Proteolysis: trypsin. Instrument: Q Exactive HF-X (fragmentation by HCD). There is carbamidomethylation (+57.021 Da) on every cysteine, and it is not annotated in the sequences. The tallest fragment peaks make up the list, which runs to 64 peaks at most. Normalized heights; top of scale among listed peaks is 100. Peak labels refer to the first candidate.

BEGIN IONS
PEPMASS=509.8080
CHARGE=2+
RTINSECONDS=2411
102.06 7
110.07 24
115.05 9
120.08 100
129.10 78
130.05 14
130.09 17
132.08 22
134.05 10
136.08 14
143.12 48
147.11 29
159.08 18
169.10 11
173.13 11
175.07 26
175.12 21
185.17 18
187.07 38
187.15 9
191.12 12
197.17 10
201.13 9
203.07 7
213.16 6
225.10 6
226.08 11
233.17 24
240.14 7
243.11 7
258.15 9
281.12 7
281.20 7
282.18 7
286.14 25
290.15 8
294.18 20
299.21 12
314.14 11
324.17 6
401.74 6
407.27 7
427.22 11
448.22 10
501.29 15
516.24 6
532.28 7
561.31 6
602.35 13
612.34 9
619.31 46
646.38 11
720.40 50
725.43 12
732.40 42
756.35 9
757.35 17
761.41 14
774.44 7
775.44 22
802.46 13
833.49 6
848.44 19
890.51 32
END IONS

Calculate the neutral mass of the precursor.
1017.601 Da, where the mass equals 2 times (m/z − 1.00728).

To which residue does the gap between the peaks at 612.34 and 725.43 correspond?
Here the gap is 113.09, a match for leucine or isoleucine (L/I) with its residue mass of 113.08.

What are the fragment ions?
y1 +K = 147.11; y2 +F = 294.18; y3 +I = 407.27; y6 +PSE = 720.40; y7 +L = 833.49; y8 +G = 890.51; b3 +KGL = 299.21; b6 +PSE = 612.34; b7 +I = 725.43; y1-H2O = 129.10; y1-NH3 = 130.09; b2-NH3 = 169.10; b3-H2O = 281.20; b3-NH3 = 282.18; parent-NH3 2+ = 501.29; int(PSE) = 314.14; int(LPSE) = 427.22; immonium E = 102.06; immonium F = 120.08

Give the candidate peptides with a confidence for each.
KGLPSEIFK (99%)

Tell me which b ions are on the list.
b3, b6 and b7.